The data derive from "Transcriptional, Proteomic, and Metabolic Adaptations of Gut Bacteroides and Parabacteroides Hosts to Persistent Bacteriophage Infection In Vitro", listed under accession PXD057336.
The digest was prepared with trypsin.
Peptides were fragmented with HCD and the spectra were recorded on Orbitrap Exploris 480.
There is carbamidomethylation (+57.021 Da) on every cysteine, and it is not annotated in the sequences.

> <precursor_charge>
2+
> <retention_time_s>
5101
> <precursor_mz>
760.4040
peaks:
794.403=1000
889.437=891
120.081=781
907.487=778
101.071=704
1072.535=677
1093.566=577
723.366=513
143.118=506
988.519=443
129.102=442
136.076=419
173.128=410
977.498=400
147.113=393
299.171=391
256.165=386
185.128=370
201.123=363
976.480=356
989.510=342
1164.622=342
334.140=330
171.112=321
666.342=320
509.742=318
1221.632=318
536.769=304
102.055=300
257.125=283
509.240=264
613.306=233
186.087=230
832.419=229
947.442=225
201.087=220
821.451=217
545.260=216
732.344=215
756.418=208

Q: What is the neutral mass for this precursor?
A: From (m/z − 1.00728) × 2 we get 1518.793 Da.

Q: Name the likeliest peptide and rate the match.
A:
1) GLQQWIAGYNEIK [90%]

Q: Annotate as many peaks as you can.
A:
ion	m/z
y7	794.403
y8	907.487
imm. Q	101.071
y9	1093.566
y6	723.366
a2	143.118
y1-H2O	129.102
imm. Y	136.076
y1	147.113
b3	299.171
b2	171.112
y5	666.342
y10	1221.632
imm. E	102.055
b5	613.306